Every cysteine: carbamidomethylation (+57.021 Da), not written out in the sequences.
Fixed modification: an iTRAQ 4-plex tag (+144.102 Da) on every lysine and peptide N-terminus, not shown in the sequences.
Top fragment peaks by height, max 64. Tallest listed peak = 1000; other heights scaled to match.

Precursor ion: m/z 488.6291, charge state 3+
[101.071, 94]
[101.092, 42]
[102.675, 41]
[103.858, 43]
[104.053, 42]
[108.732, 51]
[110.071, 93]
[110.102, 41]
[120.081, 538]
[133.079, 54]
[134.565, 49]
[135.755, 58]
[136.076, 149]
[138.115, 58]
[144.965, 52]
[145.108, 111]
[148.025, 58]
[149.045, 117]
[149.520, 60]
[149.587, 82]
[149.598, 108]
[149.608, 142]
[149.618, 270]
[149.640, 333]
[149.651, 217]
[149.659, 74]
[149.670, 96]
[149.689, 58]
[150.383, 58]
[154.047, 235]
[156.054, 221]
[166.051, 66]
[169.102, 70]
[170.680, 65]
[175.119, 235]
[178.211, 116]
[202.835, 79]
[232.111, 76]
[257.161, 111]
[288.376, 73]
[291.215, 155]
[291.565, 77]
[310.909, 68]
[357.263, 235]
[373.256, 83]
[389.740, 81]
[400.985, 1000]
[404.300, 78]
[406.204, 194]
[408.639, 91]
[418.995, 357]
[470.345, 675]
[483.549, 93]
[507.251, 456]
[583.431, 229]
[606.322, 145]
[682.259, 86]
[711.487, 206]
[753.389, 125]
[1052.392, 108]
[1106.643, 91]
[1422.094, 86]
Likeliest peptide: VLLLQFVTGSSR
Assignment confidence: high, 99%
Chemical formula: C64[13C]3H114N17[15N]O18 | Calculated mass: 1462.8629 Da | Precursor mass error: +1.7 ppm | Bonds covered: 8 of 11 | Observed mass: 1462.865 Da | Residues the ladder does not order: V1-L2, G9-S11
Assigned peaks:
101.071: imm. Q
120.081: imm. F
145.108: tag ion
175.119: y1+
357.263: b2+
406.204: y4+
470.345: b3+
507.251: y5+
583.431: b4+
606.322: y6+
711.487: b5+
753.389: y7+

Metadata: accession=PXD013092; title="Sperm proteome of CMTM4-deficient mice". This sample is of Mus musculus origin. Sample conditions: material: sperm; itraq mix: Cmtm4 knockout and wild type. The proteins underwent trypsin digestion. The experiment used Q Exactive as its mass spectrometer.